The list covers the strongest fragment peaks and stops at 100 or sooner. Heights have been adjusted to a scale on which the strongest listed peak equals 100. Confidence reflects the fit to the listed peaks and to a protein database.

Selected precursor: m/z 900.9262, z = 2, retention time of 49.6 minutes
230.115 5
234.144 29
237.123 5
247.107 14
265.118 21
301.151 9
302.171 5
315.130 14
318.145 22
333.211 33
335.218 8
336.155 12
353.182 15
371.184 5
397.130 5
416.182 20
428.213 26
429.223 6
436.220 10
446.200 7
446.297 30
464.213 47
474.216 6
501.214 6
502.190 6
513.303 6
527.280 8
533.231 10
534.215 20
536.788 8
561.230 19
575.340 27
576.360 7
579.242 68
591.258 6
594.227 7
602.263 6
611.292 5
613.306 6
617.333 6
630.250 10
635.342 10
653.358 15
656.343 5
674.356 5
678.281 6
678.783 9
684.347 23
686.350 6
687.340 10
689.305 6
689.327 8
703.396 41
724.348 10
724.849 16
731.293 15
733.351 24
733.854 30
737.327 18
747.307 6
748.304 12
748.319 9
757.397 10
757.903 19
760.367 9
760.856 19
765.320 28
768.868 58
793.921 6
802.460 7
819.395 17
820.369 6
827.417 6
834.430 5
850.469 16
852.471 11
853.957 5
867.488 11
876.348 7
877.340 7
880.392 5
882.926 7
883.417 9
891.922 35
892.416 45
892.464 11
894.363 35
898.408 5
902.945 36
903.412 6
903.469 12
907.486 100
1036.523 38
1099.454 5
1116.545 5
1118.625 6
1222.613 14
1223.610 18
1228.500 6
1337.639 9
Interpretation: YTAQDWEGFQELVSK (99%)
Molecular formula: C82H117N19O27; Error: +0.7 ppm; Cleavages seen: 13 of 14; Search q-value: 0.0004; Order taken from the database: S14-K15
Peak assignments:
234.144  y2
333.211  y3
446.297  y4
575.340  y5
703.396  y6
850.469  y7
907.486  y8
1036.523  y9
1222.613  y10
1337.639  y11
733.351  y12(2+)
768.868  y13(2+)
819.395  y14(2+)
265.118  b2
336.155  b3
464.213  b4
579.242  b5
765.320  b6
894.363  b7
724.348  y12-18(2+)
247.107  b2-18
318.145  b3-18
446.200  b4-18
561.230  b5-18
747.307  b6-18
876.348  b7-18
877.340  b7-17
237.123  a2
436.220  a4
737.327  a6
891.922  parent-18(2+)
892.416  parent-17(2+)
301.151  int(TAQ)
315.130  int(AQD)
724.849  y12-18(2+) iso1
733.854  y12(2+) iso1
1223.610  y10 iso1

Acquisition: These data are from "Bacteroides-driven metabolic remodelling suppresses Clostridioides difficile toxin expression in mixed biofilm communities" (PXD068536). Species of origin: Phocaeicola dorei CL02T00C15. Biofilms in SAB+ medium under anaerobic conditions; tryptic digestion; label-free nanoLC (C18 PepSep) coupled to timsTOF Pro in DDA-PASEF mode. Conditions of this sample: strain: CL02T00C15; medium: SAB+ broth. Proteolysis: trypsin. The mass spectrometer used for acquisition was timsTOF Pro.